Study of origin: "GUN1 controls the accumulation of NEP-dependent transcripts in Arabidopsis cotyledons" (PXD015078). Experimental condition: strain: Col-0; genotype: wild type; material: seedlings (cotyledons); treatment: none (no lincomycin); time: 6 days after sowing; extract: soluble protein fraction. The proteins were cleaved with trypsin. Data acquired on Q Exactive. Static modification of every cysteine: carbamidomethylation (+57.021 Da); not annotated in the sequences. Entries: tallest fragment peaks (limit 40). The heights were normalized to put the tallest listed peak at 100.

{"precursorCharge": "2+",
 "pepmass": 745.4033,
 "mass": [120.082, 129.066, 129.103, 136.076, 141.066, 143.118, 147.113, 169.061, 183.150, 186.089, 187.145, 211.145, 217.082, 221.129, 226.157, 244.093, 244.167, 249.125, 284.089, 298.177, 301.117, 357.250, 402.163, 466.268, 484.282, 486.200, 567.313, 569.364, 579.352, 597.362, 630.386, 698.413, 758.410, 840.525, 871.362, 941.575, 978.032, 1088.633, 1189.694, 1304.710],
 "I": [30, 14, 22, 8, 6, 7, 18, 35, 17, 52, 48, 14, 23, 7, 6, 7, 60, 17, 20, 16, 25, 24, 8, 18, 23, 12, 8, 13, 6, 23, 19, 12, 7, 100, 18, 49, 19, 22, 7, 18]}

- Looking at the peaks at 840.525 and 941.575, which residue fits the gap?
  The two peaks differ by 101.050; this matches threonine (T), residue mass 101.048.

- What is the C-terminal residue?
  K, that is, lysine.

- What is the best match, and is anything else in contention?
  GQDTFTPISSVLPK (0.99)

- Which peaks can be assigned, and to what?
  147.113 = y1; 244.167 = y2; 357.250 = y3; 630.386 = y6; 840.525 = y8; 941.575 = y9; 1088.633 = y10; 1189.694 = y11; 1304.710 = y12; 186.089 = b2; 301.117 = b3; 402.163 = b4; 129.103 = y1-18; 226.157 = y2-18; 169.061 = b2-17; 284.089 = b3-17; 183.150 = internal PI-28; 211.145 = internal PI; 217.082 = internal DT; 221.129 = internal TF-28; 244.093 = internal QD; 249.125 = internal TF; 298.177 = internal PIS; 484.282 = internal PISSV; 597.362 = internal PISSVL; 120.082 = immonium F

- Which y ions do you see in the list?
  y1, y2, y3, y6, y8, y9, y10, y11 and y12.